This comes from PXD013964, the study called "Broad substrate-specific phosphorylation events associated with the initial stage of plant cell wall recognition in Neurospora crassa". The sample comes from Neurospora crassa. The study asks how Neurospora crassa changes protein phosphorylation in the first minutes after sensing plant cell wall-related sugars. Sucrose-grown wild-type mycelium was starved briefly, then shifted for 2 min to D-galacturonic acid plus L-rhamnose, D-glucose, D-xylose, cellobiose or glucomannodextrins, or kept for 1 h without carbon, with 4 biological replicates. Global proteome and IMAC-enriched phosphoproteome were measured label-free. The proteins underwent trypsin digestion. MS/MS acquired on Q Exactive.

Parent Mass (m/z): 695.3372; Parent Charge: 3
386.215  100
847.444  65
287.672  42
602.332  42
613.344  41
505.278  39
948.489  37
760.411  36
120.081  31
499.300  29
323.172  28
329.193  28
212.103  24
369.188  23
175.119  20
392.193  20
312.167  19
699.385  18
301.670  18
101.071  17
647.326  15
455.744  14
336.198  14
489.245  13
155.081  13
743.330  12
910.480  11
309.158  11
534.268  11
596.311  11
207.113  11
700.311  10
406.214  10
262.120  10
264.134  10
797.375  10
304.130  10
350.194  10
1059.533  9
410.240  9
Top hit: IPGPAS(ph)PPPNQTSFNIGPGR [99%]
Modifications: phosphorylation on S6
Formula: C89H139N26O30P
Bond coverage: 9 of 19
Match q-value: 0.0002
Protein match: Vacuolar protein-sorting protein bro-1 (bro-1, Q7SAN9)
Protein positions: 864-883
Residues whose order the peaks leave open: I1-P7, P8-Q11, P18-G19
Ions assigned:
386.215  100 (y4)
847.444  65 (y8)
287.672  42 (n/a)
602.332  42 (b7-H3PO4)
613.344  41 (y6)
505.278  39 (b6-H3PO4)
948.489  37 (y9)
760.411  36 (y7)
120.081  31 (imm. F)
499.300  29 (y5)
323.172  28 (internal-PGPA)
329.193  28 (y3)
212.103  24 (internal-PN)
369.188  23 (y4-NH3)
175.119  20 (y1)
392.193  20 (n/a)
312.167  19 (y3-NH3)
699.385  18 (b8-H3PO4)
301.670  18 (n/a)
101.071  17 (imm. Q)
647.326  15 (n/a)
455.744  14 (n/a)
336.198  14 (n/a)
489.245  13 (n/a)
155.081  13 (internal-PG)
743.330  12 (n/a)
910.480  11 (b10-H3PO4)
309.158  11 (internal-PPN)
534.268  11 (internal-PPPNQ)
596.311  11 (y6-NH3)
207.113  11 (n/a)
700.311  10 (b7)
406.214  10 (n/a)
262.120  10 (internal-FN)
264.134  10 (n/a)
797.375  10 (n/a)
304.130  10 (n/a)
350.194  10 (n/a)
1059.533  9 (y10-NH3)
410.240  9 (n/a)